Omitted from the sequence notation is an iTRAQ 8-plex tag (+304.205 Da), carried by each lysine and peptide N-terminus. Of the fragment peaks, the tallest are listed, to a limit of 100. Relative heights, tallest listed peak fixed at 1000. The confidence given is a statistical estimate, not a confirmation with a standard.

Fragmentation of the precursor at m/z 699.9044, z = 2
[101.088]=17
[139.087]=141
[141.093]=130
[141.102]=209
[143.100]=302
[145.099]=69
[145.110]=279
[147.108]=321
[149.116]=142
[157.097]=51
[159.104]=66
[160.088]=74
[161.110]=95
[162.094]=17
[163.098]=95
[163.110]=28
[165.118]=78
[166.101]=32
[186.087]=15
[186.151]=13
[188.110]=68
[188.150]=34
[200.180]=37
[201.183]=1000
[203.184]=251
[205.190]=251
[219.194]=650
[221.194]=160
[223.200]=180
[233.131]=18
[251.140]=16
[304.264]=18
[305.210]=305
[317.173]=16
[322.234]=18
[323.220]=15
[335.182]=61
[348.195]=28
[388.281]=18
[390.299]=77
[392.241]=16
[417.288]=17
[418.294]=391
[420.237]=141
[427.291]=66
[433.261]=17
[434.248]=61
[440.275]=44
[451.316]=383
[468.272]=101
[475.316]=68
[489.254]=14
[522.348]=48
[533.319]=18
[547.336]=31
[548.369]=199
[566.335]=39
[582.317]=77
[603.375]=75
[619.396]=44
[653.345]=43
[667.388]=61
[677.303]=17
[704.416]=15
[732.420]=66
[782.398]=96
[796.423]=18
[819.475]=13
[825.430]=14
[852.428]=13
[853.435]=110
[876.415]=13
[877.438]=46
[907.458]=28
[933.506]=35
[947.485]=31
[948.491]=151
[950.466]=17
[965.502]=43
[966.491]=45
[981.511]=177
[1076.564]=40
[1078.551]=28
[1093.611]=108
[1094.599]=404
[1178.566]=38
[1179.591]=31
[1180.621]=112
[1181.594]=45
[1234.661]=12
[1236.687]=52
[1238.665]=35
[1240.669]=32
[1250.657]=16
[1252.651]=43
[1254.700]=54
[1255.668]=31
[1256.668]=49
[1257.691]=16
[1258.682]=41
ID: IGQETDK
Probability correct: 0.99
Chemical formula: C46[13C]14H103N15[15N]2O20
Monoisotopic mass: 1397.7976 Da
Explained intensity: 19%
Backbone bonds with an ion: 5 of 6
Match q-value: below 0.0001
Order taken from the database: T5-D6
Fragment assignments:
  305.21 whole tag
  390.30 a1
  418.29 b1
  451.32 y1
  475.32 b2
  603.38 b3
  667.39 y3
  732.42 b4
  796.42 y4
  907.46 y5-NH3
  948.49 b6
  981.51 y6

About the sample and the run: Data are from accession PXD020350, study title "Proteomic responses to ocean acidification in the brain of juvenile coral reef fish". The sample was prepared from Acanthochromis polyacanthus. Protein cleavage by trypsin. The instrument in this experiment was Q Exactive HF.